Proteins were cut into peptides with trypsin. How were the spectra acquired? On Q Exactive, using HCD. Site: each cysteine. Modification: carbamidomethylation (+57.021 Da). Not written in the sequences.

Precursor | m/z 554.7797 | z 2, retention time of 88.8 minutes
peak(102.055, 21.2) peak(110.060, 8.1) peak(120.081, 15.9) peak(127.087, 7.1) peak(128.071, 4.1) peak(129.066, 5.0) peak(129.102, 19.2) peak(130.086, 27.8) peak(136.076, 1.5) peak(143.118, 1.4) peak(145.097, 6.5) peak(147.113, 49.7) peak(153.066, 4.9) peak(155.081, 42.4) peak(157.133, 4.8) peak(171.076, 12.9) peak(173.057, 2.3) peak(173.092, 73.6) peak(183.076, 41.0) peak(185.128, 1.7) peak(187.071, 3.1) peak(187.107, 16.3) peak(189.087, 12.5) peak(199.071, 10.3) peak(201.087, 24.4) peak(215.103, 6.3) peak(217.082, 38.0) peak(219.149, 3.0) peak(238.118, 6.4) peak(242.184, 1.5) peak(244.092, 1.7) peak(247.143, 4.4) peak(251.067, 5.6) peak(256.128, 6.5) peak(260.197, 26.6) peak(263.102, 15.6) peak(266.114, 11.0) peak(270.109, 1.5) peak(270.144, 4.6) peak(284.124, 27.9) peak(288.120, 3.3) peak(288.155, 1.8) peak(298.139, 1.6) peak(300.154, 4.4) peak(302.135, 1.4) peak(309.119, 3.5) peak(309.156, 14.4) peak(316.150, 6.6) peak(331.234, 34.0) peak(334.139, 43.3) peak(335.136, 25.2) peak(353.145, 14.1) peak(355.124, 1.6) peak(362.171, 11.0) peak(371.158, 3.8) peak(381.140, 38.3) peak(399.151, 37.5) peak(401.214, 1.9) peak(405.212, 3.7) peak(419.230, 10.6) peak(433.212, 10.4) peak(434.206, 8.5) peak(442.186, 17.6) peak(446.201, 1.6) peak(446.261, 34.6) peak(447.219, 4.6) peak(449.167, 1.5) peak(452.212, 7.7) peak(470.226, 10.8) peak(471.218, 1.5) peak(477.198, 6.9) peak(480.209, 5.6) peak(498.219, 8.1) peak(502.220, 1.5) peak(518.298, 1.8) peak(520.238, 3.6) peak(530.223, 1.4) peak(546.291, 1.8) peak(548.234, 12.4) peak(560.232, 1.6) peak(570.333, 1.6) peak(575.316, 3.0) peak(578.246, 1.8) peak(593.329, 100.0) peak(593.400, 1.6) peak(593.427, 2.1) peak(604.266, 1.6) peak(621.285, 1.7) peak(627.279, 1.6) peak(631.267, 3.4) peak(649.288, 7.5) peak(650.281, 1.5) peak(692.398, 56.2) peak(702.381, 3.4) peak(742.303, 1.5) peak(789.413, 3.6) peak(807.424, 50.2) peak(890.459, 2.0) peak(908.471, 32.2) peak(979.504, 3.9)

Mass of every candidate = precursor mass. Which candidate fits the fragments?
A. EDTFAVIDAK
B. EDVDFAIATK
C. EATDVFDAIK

C
Matched b and y ions per candidate: 3 for A, 2 for B and 11 for C.

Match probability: 0.99
Annotated peaks: [(102.055, "a1"), (120.081, "immonium F"), (129.102, "y1-H2O"), (130.086, "y1-NH3"), (147.113, "y1"), (157.133, "int. AI-CO"), (173.092, "a2"), (183.076, "b2-H2O"), (185.128, "int. AI"), (187.071, "int. DA"), (187.107, "int. DV-CO"), (189.087, "int. TD-CO"), (199.071, "int. TD-H2O"), (201.087, "b2"), (215.103, "int. DV"), (217.082, "int. TD"), (219.149, "int. VF-CO"), (242.184, "y2-H2O"), (247.143, "int. VF"), (260.197, "y2"), (263.102, "int. FD"), (270.109, "int. ATD-H2O"), (284.124, "b3-H2O"), (288.120, "int. ATD"), (298.139, "int. TDV-H2O"), (300.154, "int. DAI"), (302.135, "b3"), (316.150, "int. TDV"), (331.234, "y3"), (334.139, "int. FDA"), (362.171, "int. DVF"), (399.151, "b4-H2O"), (446.261, "y4"), (477.198, "int. DVFD"), (498.219, "b5-H2O"), (575.316, "y5-H2O"), (593.329, "y5"), (692.398, "y6"), (789.413, "y7-H2O"), (807.424, "y7"), (890.459, "y8-H2O"), (908.471, "y8"), (979.504, "y9")]